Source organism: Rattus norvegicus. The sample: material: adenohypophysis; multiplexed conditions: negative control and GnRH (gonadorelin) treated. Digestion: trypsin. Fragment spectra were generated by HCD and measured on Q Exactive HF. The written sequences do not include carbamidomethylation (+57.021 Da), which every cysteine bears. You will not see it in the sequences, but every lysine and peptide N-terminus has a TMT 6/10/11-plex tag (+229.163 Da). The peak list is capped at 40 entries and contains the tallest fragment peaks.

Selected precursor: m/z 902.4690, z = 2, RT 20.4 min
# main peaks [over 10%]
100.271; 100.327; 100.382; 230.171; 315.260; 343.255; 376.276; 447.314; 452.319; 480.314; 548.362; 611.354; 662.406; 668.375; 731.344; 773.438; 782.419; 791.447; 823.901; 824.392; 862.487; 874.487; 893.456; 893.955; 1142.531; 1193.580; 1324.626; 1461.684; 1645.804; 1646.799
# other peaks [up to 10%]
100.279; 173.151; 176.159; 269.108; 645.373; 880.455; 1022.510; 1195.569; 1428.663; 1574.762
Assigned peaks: 230.17 [whole tag], 269.11 [int HM], 315.26 [a1], 343.26 [b1], 376.28 [y1], 447.31 [y2], 452.32 [a2], 480.31 [b2], 548.36 [y3], 611.35 [b3], 645.37 [y4-NH3], 662.41 [y4], 668.38 [b4], 731.34 [y11^2], 773.44 [y5-H2O], 782.42 [b5], 791.45 [y5], 862.49 [y6], 893.46 [prec-H2O^2], 893.96 [prec-NH3^2], 1022.51 [y7], 1142.53 [b8], 1193.58 [y9], 1324.63 [y10], 1428.66 [b11], 1461.68 [y11]
Peptide call: IHMGNCAENTAK [near certain]
Mods: only the fixed ones; Formula: C69[13C]8H128N20[15N]2O23S2; Calculated monoisotopic mass: 1802.9173 Da; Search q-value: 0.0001; From protein: Acetyl-CoA acetyltransferase, mitochondrial (Acat1, P17764); Observed mass: 1802.923 Da; Order not shown by the fragments: none